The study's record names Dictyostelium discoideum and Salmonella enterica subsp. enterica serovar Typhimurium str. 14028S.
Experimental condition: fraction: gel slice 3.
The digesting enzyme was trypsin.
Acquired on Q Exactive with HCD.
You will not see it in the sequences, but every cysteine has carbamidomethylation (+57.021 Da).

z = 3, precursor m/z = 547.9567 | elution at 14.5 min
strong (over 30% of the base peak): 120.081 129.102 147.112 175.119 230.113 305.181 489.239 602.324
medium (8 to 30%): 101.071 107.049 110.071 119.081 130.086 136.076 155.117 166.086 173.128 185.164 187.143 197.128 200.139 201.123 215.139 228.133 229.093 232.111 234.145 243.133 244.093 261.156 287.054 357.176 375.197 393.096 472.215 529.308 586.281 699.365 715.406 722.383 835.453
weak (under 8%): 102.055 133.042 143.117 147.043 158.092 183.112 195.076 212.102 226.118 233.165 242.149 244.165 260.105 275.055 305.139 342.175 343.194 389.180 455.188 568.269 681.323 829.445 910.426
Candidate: TQIQDLNNIINNNK (almost certain)
Chemical formula: C68H116N22O25
Theoretical neutral mass: 1640.8482 Da
Mass error: +0.0 ppm
Explained intensity: 45%
Bonds covered: 11 of 13
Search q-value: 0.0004
Order not fixed by the main ion series: T1-Q2, Q4-D5
Fragment annotation:
mz,ion
101.071,imm. Q
129.102,y1-18
130.086,y1-17
147.112,y1
212.102,b2-18
230.113,b2
261.156,y2
342.175,int(LNN)
343.194,b3
357.176,int(IQD)
375.197,y3
472.215,y4-17
489.239,y4
568.269,b5-18
586.281,b5
602.324,y5
699.365,b6
715.406,y6
829.445,y7
910.426,b8-17